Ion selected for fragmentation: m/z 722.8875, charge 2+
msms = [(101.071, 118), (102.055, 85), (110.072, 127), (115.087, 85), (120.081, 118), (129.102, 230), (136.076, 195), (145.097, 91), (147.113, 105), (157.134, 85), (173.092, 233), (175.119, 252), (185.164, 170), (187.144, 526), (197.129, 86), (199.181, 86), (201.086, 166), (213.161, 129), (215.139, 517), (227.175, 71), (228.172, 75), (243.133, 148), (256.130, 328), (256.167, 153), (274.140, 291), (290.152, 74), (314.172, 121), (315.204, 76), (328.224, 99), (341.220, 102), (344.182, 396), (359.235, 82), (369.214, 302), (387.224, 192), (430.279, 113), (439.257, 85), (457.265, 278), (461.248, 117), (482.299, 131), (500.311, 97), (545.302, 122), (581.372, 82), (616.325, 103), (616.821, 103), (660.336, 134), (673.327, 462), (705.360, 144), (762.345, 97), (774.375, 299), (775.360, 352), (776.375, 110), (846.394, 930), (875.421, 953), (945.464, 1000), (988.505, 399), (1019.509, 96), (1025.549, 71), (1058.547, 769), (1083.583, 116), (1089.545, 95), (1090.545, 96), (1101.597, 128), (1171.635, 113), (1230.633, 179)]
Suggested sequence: TATILVADDDAAIR - 0.99
Modified residues: none
Molecular formula: C61H105N17O23
Calculated monoisotopic mass: 1443.7569 Da
Cleavages seen: 11 of 13
Peak labels:
* 945.464 = y9
* 846.394 = y8
* 1058.547 = y10
* 187.144 = TI-CO internal
* 215.139 = TI internal
* 775.360 = y7
* 256.130 = b3-H2O
* 369.214 = b4-H2O
* 274.140 = b3
* 175.119 = y1
* 173.092 = b2
* 387.224 = b4
* 185.164 = LV-CO internal
* 256.167 = AAI internal
* 660.336 = y6
* 482.299 = b5-H2O
* 213.161 = LV internal
* 545.302 = y5
* 430.279 = y4
* 1171.635 = y11
* 328.224 = TIL internal
* 500.311 = b5
* 145.097 = a2
* 199.181 = IL-CO internal
* 197.129 = TI-H2O internal
* 581.372 = b6-H2O
* 359.235 = y3
* 227.175 = IL internal

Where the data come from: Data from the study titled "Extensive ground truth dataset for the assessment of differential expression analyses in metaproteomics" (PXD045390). Digestion protease: trypsin. Instrument and fragmentation method: Orbitrap Exploris 480, HCD.